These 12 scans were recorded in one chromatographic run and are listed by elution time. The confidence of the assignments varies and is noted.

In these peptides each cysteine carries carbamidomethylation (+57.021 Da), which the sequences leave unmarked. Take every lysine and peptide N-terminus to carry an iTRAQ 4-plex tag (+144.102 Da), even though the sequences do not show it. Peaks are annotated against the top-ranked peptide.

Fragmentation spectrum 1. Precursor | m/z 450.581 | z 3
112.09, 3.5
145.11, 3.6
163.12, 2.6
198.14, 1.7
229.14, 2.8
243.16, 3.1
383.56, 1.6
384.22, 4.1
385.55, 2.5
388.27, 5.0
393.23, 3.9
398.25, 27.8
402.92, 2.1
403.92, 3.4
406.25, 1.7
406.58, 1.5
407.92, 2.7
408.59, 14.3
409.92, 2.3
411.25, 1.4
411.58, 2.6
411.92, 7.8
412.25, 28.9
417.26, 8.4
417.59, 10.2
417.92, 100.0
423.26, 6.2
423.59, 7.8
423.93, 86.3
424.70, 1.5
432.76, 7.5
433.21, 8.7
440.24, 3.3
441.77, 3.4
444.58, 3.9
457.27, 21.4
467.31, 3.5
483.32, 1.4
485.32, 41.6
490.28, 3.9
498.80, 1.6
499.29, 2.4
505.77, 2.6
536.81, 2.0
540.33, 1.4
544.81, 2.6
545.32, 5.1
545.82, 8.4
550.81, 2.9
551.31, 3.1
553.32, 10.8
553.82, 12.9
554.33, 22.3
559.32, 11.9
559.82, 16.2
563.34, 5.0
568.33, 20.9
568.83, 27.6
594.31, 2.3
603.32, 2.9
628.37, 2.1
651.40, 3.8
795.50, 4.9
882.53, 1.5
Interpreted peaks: {"388.27": "y2+", "485.32": "y3+", "243.16": "y3++", "795.50": "y6+", "398.25": "y6++", "433.21": "b6++", "467.31": "y3-H2O+", "457.27": "b3-H3PO4+", "229.14": "b3-H3PO4++", "384.22": "b6-H3PO4++", "424.70": "b6-NH3++", "417.92": "p-H3PO4+++", "444.58": "p-H2O+++", "112.09": "immonium R-NH3", "145.11": "tag ion"}
Candidate: SRS[+79.9663]PGRPPK
How sure: 0.60
Runners-up: S[+79.9663]RSPGRPPK (0.40)

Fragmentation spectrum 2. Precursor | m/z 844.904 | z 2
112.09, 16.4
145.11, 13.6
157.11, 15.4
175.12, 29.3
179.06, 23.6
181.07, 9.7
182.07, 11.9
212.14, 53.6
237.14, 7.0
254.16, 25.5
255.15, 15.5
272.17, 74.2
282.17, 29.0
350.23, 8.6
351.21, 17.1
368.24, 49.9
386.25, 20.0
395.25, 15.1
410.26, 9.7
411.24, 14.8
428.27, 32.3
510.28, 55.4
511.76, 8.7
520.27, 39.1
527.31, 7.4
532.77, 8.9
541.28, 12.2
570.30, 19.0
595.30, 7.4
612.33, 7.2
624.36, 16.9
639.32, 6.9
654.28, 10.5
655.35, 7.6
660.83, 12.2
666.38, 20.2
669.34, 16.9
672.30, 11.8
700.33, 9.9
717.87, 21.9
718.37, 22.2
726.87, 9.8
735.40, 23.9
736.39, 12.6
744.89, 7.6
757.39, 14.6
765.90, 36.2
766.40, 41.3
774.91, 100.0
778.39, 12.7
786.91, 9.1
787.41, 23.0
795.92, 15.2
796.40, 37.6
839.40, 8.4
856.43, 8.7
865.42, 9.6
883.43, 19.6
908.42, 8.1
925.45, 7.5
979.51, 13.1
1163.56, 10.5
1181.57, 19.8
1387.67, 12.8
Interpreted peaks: {"175.12": "y1+", "272.17": "y2+", "428.27": "y3+", "856.43": "y7+", "282.17": "b1+", "395.25": "b2+", "510.28": "b3+", "666.38": "b4+", "157.11": "y1-H2O+", "254.16": "y2-H2O+", "255.15": "y2-NH3+", "410.26": "y3-H2O+", "411.24": "y3-NH3+", "612.33": "y5-H2O+", "839.40": "y7-NH3+", "925.45": "y8-H3PO4+", "541.28": "y9-H3PO4++", "735.40": "b5-H3PO4+", "1163.56": "b9-H3PO4+", "795.92": "p-H3PO4++", "112.09": "immonium R-NH3", "145.11": "tag ion", "736.39": "b5-H3PO4+ M+1"}
Candidate: HLDRS[+79.9663]PESDRPR
How sure: 0.90
Runners-up: HLDRSPES[+79.9663]DRPR (0.10)
PTMs: phosphorylation on S5
Share of listed intensity explained: 37%
Cleavages seen: 8 of 11

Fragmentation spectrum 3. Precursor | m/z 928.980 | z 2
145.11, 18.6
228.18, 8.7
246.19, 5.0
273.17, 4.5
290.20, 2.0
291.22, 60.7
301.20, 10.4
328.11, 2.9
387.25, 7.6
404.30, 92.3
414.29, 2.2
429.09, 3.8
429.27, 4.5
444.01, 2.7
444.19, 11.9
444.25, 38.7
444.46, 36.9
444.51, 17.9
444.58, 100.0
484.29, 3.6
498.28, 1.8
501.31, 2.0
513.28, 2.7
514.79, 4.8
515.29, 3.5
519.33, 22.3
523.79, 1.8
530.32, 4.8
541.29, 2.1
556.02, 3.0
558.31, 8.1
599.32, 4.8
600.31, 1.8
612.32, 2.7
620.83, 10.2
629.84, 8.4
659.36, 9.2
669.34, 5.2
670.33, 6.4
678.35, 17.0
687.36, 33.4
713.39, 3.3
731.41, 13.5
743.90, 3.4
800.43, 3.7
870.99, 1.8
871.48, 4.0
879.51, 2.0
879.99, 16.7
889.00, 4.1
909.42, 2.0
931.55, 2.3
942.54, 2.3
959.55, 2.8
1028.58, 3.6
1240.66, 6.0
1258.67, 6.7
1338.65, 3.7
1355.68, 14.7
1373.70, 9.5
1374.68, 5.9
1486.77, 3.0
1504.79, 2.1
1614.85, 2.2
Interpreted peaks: {"291.22": "y1+", "404.30": "y2+", "519.33": "y3+", "731.41": "y5+", "273.17": "b1+", "429.27": "b2+", "558.31": "b3+", "687.36": "b4+", "959.55": "b5+", "1338.65": "b8+", "501.31": "y3-H2O+", "713.39": "y5-H2O+", "800.43": "y6-H3PO4+", "743.90": "y10-H3PO4++", "541.29": "b3-NH3+", "669.34": "b4-H2O+", "670.33": "b4-NH3+", "942.54": "b5-NH3+", "1028.58": "b6-H3PO4+", "514.79": "b6-H3PO4++", "1240.66": "b8-H3PO4+", "620.83": "b8-H3PO4++", "1355.68": "b9-H3PO4+", "678.35": "b9-H3PO4++", "530.32": "a3+", "659.36": "a4+", "931.55": "a5+", "879.99": "p-H3PO4++", "328.11": "internal-PDD", "145.11": "tag ion", "515.29": "b6-H3PO4++ M+1"}
Candidate: QREEKS[+79.9663]PDDLK
How sure: 0.99
PTMs: phosphorylation on S6
Share of listed intensity explained: 55%
Cleavages seen: 9 of 10

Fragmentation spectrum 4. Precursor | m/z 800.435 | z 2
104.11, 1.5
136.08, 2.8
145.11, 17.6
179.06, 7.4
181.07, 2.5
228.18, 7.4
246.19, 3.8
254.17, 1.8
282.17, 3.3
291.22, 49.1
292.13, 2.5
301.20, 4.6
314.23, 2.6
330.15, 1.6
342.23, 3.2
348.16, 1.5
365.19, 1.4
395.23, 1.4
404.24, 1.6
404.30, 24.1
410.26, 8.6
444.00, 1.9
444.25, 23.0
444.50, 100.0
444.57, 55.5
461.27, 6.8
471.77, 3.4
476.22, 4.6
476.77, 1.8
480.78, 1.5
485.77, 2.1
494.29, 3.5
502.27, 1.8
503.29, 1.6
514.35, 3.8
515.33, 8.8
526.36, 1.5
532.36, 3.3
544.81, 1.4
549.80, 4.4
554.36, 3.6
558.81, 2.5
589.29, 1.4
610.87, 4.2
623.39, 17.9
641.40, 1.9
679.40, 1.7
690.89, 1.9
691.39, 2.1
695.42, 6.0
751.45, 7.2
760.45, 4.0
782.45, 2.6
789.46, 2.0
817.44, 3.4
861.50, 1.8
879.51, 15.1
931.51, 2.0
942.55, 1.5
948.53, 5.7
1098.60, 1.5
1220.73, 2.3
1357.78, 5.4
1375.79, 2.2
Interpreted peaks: {"291.22": "y1+", "404.30": "y2+", "532.36": "y3+", "695.42": "y4+", "782.45": "y5+", "879.51": "y6+", "282.17": "b1+", "554.36": "b2+", "514.35": "y3-H2O+", "515.33": "y3-NH3+", "861.50": "y6-H2O+", "948.53": "y7-H3PO4+", "1220.73": "y8-H3PO4+", "610.87": "y8-H3PO4++", "623.39": "b3-H3PO4+", "404.24": "b5-H3PO4++", "485.77": "b6-H3PO4++", "1098.60": "b7-H3PO4+", "549.80": "b7-H3PO4++", "254.17": "a1+", "751.45": "p-H3PO4++", "330.15": "internal-PSY-H2O", "348.16": "internal-PSY", "476.22": "internal-PSYQ", "589.29": "internal-PSYQI", "136.08": "immonium Y", "145.11": "tag ion"}
Candidate: HKS[+79.9663]PSYQIK
How sure: 0.99
PTMs: phosphorylation on S3
Share of listed intensity explained: 42%
Cleavages seen: 8 of 8

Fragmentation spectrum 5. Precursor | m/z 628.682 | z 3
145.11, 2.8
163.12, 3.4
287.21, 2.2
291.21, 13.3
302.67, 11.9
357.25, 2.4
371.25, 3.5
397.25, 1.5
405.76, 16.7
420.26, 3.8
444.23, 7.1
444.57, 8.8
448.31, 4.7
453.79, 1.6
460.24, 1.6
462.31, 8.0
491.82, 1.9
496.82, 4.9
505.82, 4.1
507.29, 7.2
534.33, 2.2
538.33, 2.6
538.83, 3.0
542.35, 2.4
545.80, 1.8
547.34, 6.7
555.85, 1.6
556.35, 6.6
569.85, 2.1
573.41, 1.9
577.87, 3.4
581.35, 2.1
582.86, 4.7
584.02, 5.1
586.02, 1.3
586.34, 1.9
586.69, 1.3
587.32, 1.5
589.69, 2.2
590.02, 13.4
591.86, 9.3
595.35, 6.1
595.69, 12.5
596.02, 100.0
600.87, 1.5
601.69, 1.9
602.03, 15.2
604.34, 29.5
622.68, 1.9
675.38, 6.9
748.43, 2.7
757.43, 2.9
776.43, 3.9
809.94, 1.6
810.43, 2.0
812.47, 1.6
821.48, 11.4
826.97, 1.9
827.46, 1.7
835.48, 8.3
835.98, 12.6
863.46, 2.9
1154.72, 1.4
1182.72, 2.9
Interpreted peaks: {"291.21": "y1+", "420.26": "y2+", "507.29": "y3+", "604.34": "y4+", "302.67": "y4++", "675.38": "y5+", "776.43": "y6+", "863.46": "y7+", "573.41": "b2+", "287.21": "b2++", "371.25": "b4++", "586.34": "y4-H2O+", "587.32": "y4-NH3+", "405.76": "b5-H3PO4++", "462.31": "b6-H3PO4++", "505.82": "b7-H3PO4++", "545.80": "b7-H2O++", "556.35": "b8-H3PO4++", "1182.72": "b9-H3PO4+", "591.86": "b9-H3PO4++", "748.43": "b12-H3PO4++", "596.02": "p-H3PO4+++", "622.68": "p-H2O+++", "145.11": "tag ion"}
Candidate: KRPAS[+79.9663]LSTAPSEK
How sure: 0.99
PTMs: phosphorylation on S5
Share of listed intensity explained: 59%
Cleavages seen: 9 of 12

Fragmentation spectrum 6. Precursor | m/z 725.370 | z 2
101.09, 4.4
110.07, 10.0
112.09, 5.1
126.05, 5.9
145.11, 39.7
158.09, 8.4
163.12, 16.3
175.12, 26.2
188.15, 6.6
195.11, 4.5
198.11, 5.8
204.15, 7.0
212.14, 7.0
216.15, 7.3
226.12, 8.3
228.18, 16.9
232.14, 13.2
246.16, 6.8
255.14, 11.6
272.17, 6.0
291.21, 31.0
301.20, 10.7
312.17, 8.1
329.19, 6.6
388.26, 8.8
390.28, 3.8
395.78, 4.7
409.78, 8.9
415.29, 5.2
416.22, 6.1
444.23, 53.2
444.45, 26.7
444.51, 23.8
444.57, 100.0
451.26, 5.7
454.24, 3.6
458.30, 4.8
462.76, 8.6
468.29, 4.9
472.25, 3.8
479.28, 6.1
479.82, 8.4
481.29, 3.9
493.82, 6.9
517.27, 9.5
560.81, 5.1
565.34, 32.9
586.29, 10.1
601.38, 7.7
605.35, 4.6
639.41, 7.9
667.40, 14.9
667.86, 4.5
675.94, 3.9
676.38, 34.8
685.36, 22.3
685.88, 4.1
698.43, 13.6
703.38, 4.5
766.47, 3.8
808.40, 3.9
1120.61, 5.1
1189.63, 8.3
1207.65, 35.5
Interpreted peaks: {"175.12": "y1+", "272.17": "y2+", "329.19": "y3+", "416.22": "y4+", "517.27": "y5+", "232.14": "b1+", "667.40": "b3+", "766.47": "b4+", "158.09": "y1-NH3+", "255.14": "y2-NH3+", "312.17": "y3-NH3+", "586.29": "y6-H3PO4+", "685.36": "y7-H3PO4+", "479.28": "y8-H3PO4++", "560.81": "y9-H3PO4++", "204.15": "a1+", "639.41": "a3+", "676.38": "p-H3PO4++", "112.09": "immonium R-NH3", "145.11": "tag ion"}
Candidate: SYKVS[+79.9663]TSGPR
How sure: 0.95
PTMs: phosphorylation on S5
Share of listed intensity explained: 31%
Cleavages seen: 8 of 9

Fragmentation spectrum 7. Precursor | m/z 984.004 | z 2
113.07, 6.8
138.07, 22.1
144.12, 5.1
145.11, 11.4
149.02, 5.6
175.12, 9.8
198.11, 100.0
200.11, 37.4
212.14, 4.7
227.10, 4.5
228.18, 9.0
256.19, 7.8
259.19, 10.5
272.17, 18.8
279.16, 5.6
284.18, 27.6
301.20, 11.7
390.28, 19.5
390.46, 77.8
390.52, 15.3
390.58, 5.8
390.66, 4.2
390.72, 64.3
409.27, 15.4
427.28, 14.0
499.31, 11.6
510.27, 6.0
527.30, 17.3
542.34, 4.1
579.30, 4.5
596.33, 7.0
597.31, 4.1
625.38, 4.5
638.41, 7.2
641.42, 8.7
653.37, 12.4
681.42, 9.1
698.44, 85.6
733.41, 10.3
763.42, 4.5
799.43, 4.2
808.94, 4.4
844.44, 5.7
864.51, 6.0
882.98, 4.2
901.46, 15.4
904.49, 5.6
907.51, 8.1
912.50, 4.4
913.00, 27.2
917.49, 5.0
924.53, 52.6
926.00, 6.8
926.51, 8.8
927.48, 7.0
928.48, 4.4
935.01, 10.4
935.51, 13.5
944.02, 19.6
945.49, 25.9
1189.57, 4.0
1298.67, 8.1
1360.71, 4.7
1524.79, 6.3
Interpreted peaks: {"175.12": "y1+", "272.17": "y2+", "641.42": "y4+", "698.44": "y5+", "924.53": "y7+", "527.30": "b3+", "681.42": "y5-NH3+", "907.51": "y7-NH3+", "1189.57": "y9-NH3+", "510.27": "b3-NH3+", "596.33": "b4-H2O+", "597.31": "b4-NH3+", "844.44": "b6-H2O+", "945.49": "b7-H3PO4+", "799.43": "b12-H3PO4++", "499.31": "a3+", "935.01": "p-H3PO4++", "427.28": "internal-GPK", "653.37": "internal-PEGPK", "145.11": "tag ion", "935.51": "p-H3PO4++ M+1"}
Candidate: RPESFTT[+79.9663]PEGPKPR
How sure: 0.80
Runners-up: RPESFT[+79.9663]TPEGPKPR (0.05)

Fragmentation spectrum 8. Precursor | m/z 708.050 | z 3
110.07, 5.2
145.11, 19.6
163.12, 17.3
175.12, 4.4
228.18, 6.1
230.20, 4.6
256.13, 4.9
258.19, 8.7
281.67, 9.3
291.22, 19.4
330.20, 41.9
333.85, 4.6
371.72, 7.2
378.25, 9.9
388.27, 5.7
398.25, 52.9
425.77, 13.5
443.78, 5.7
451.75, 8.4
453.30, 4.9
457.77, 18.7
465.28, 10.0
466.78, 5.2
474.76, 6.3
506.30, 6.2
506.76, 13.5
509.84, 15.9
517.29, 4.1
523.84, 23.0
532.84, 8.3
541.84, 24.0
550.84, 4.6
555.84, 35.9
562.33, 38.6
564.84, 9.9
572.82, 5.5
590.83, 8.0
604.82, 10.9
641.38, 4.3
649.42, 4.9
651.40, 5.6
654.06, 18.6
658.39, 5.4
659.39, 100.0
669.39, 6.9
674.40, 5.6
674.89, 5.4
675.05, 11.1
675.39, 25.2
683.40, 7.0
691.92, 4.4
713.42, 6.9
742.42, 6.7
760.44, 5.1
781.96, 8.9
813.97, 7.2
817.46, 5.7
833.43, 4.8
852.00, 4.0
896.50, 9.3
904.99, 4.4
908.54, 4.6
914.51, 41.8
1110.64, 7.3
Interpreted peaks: {"291.22": "y1+", "378.25": "y2+", "465.28": "y3+", "562.33": "y4+", "281.67": "y4++", "659.39": "y5+", "330.20": "y5++", "760.44": "y6+", "817.46": "y7+", "914.51": "y8+", "1110.64": "y10+", "691.92": "y11++", "813.97": "y13++", "258.19": "b1+", "506.76": "b6++", "604.82": "b8++", "641.38": "y5-H2O+", "742.42": "y6-H2O+", "371.72": "y6-H2O++", "896.50": "y8-H2O+", "781.96": "y13-CH4SO++", "398.25": "b3-H3PO4+", "506.30": "b7-H3PO4++", "683.40": "b11-H3PO4++", "230.20": "a1+", "675.39": "p-H3PO4+++", "256.13": "internal-PGT", "517.29": "internal-PM[+15.9949]K", "713.42": "internal-PM[+15.9949]KPV", "145.11": "tag ion"}
Candidate: LAS[+79.9663]PM[+15.9949]KPVPGTPPSSK
How sure: 0.99
PTMs: phosphorylation on S3 and oxidation on M5
Share of listed intensity explained: 61%
Cleavages seen: 12 of 15

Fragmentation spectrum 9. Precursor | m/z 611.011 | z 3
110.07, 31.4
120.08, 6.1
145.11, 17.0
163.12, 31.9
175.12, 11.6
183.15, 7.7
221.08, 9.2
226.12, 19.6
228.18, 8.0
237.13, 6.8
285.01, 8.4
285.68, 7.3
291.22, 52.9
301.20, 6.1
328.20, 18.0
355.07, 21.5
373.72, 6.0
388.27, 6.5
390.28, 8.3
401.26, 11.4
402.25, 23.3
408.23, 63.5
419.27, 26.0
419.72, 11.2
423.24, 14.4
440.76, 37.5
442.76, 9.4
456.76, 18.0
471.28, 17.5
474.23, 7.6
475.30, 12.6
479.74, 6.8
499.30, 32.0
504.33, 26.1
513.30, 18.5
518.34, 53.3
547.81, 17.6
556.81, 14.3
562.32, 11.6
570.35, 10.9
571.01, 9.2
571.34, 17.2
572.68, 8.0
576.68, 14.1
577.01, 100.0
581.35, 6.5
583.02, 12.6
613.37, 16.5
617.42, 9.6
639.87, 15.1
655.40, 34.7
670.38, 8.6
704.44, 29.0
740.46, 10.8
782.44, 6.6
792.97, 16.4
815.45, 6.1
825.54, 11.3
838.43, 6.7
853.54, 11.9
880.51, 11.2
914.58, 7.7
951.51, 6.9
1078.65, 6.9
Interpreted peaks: {"291.22": "y1+", "419.27": "y2+", "518.34": "y3+", "655.40": "y4+", "328.20": "y4++", "880.51": "y6+", "440.76": "y6++", "838.43": "b6+", "419.72": "b6++", "951.51": "b7+", "401.26": "y2-H2O+", "402.25": "y2-NH3+", "471.28": "b3-H3PO4+", "570.35": "b4-H3PO4+", "285.68": "b4-H3PO4++", "740.46": "b6-H3PO4+", "853.54": "b7-H3PO4+", "1078.65": "b9-H3PO4+", "110.07": "immonium H", "145.11": "tag ion"}
Candidate: RS[+79.9663]TVLGLPQHVQK
How sure: 0.50
Runners-up: RST[+79.9663]VLGLPQHVQK (0.45)

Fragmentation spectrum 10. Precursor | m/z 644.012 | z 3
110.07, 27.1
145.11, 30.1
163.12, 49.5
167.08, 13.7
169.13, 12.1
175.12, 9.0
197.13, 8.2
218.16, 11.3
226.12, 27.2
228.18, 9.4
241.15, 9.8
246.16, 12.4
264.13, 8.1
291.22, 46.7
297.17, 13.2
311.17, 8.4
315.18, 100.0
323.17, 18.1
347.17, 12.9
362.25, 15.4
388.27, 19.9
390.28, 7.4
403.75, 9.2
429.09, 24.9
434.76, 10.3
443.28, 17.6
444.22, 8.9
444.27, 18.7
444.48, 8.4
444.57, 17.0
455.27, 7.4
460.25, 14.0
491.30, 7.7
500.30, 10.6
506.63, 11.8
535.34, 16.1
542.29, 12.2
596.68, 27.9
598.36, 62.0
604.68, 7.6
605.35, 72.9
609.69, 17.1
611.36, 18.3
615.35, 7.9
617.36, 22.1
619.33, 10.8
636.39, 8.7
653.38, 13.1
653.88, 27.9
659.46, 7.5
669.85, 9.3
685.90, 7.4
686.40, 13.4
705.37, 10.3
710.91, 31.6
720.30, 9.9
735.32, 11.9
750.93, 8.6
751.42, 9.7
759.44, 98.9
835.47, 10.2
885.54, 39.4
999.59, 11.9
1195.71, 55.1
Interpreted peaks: {"291.22": "y1+", "535.34": "y3+", "885.54": "y6+", "443.28": "y6++", "999.59": "y7+", "500.30": "y7++", "1195.71": "y9+", "598.36": "y9++", "710.91": "y11++", "759.44": "y12++", "506.63": "y12+++", "246.16": "b1+", "735.32": "b5+", "434.76": "y6-NH3++", "653.88": "y10-NH3++", "750.93": "y12-NH3++", "315.18": "b2-H3PO4+", "218.16": "a1+", "611.36": "p-H3PO4+++", "169.13": "internal-PV-CO", "197.13": "internal-PV", "226.12": "internal-PQ", "311.17": "internal-PVN", "323.17": "internal-PPQ", "145.11": "tag ion", "751.42": "y12-NH3++ M+1"}
Candidate: TS[+79.9663]PPQPVNPPRPFK
How sure: 0.99
PTMs: phosphorylation on S2
Share of listed intensity explained: 55%
Cleavages seen: 8 of 13

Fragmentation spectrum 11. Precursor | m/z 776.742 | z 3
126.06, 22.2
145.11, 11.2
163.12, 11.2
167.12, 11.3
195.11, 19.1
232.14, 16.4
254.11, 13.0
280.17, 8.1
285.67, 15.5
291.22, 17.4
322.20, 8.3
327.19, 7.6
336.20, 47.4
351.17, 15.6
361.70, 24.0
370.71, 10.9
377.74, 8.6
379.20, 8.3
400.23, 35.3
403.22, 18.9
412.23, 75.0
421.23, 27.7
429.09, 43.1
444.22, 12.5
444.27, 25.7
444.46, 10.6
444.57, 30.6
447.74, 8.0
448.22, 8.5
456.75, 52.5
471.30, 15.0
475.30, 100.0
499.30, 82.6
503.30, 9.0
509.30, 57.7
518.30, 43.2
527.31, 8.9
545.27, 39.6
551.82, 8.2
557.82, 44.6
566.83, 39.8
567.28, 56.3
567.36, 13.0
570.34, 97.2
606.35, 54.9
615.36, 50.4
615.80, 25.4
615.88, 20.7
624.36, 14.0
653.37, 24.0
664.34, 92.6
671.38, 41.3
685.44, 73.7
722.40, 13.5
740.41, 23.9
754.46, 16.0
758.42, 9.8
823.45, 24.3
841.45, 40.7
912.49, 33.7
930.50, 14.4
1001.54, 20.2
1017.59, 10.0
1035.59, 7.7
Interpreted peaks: {"291.22": "y1+", "475.30": "y3+", "685.44": "y5+", "664.34": "y11++", "232.14": "b1+", "400.23": "b3+", "499.30": "b4+", "570.34": "b5+", "671.38": "b6+", "758.42": "b7+", "930.50": "b9+", "1001.54": "b10+", "754.46": "y6-H3PO4+", "377.74": "y6-H3PO4++", "1035.59": "y9-H3PO4+", "518.30": "y9-H3PO4++", "566.83": "y10-H3PO4++", "615.36": "y11-H3PO4++", "653.37": "b6-H2O+", "740.41": "b7-H2O+", "841.45": "b8-H2O+", "912.49": "b9-H2O+", "471.30": "a4+", "167.12": "internal-PP-CO", "195.11": "internal-PP", "379.20": "internal-PPPS", "145.11": "tag ion"}
Candidate: SPAVATSTAAPPPPSS[+79.9663]PLPSK
How sure: 0.95
PTMs: phosphorylation on S16
Share of listed intensity explained: 52%
Cleavages seen: 11 of 20

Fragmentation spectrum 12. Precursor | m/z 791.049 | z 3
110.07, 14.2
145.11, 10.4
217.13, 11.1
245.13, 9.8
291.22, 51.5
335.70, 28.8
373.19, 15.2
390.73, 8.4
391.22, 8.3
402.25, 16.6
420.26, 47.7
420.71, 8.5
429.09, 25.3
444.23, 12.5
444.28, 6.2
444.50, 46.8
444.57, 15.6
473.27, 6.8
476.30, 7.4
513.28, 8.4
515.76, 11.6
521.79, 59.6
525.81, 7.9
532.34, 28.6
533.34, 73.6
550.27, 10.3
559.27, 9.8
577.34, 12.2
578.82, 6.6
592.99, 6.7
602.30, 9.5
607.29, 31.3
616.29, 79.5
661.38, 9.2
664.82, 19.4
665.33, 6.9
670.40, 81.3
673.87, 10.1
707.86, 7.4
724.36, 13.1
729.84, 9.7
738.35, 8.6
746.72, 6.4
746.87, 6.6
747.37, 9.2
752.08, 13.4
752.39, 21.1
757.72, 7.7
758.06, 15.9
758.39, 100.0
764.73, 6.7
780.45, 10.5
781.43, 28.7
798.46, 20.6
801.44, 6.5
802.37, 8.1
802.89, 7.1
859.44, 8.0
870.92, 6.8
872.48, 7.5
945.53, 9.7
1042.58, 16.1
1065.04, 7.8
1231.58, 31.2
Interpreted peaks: {"291.22": "y1+", "420.26": "y2+", "533.34": "y3+", "670.40": "y4+", "335.70": "y4++", "798.46": "y5+", "945.53": "y6+", "473.27": "y6++", "1042.58": "y7+", "521.79": "y7++", "578.82": "y8++", "532.34": "b2+", "661.38": "b3+", "402.25": "y2-H2O+", "780.45": "y5-H2O+", "781.43": "y5-NH3+", "390.73": "y5-H2O++", "391.22": "y5-NH3++", "513.28": "y7-NH3++", "859.44": "b5-H3PO4+", "515.76": "b8-H3PO4++", "559.27": "b9-H3PO4++", "1231.58": "b10-H3PO4+", "616.29": "b10-H3PO4++", "664.82": "b11-H3PO4++", "738.35": "b12-H3PO4++", "870.92": "b14-H3PO4++", "758.39": "p-H3PO4+++", "217.13": "internal-PF-CO", "245.13": "internal-PF", "373.19": "internal-PFQ", "110.07": "immonium H", "145.11": "tag ion"}
Candidate: KDEES[+79.9663]GGGSNPFQHLEK
How sure: 0.90
Runners-up: KDEESGGGS[+79.9663]NPFQHLEK (0.05)
PTMs: phosphorylation on S5
Share of listed intensity explained: 70%
Cleavages seen: 10 of 16

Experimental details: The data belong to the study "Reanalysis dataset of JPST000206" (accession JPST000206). Derived from Homo sapiens. Sample conditions: strain: HCT116; material: cells; extract: IMAC phosphopeptide enrichment; itraq mix: metastatic clone (116, 117) and non-metastatic parent clone (114, 115). enzyme=trypsin. Instrument used: LTQ Orbitrap Velos.